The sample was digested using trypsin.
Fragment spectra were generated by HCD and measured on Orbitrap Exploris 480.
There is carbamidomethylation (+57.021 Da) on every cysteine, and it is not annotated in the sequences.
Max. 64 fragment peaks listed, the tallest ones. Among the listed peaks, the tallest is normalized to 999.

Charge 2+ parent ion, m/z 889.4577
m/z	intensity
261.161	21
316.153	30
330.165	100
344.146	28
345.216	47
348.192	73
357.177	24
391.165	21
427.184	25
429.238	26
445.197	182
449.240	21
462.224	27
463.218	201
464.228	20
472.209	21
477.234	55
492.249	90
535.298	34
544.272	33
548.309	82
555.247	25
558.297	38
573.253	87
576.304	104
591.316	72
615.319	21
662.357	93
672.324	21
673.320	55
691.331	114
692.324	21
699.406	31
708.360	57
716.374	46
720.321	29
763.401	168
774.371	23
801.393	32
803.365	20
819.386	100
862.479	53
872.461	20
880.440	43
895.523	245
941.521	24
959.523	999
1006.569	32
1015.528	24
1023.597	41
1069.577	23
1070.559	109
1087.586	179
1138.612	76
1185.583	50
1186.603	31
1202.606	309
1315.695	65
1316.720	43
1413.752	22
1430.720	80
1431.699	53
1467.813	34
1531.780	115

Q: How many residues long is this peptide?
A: 16 residues long.

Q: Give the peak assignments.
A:
345.216: y3 +TPK
492.249: y4 +M(+15.99)
591.316: y5 +V
662.357: y6 +A
763.401: y7 +T
862.479: y8 +V
959.523: y9 +P
1087.586: y10 +Q
1202.606: y11 +D
1315.695: y12 +L
1430.720: y13 +D
1531.780: y14 +T
348.192: b3 +FVT
463.218: b4 +D
576.304: b5 +L
691.331: b6 +D
819.386: b7 +Q
1015.528: b9 +PV
699.406: y7-CH4SO
895.523: y9-CH4SO
941.521: y9-H2O
1069.577: y10-H2O
1070.559: y10-NH3
535.298: y10-H2O++
1138.612: y11-CH4SO
1185.583: y11-NH3
558.297: b5-H2O
673.320: b6-H2O
801.393: b7-H2O
548.309: a5
880.440: p-H2O++
316.153: VTD internal
330.165: TDL internal
344.146: DLD internal
357.177: LDQ internal
429.238: VTDL internal
445.197: TDLD internal
615.319: PVTAVM(+15.99) internal

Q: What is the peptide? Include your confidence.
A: FVTDLDQPVTAVM(+15.99)TPK (confidence 99%)

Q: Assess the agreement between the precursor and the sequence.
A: We calculate m/z 889.4557, so the error is +2.3 ppm.

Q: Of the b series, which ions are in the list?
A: b3, b4, b5, b6, b7 and b9.

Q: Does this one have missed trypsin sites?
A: Count: 0.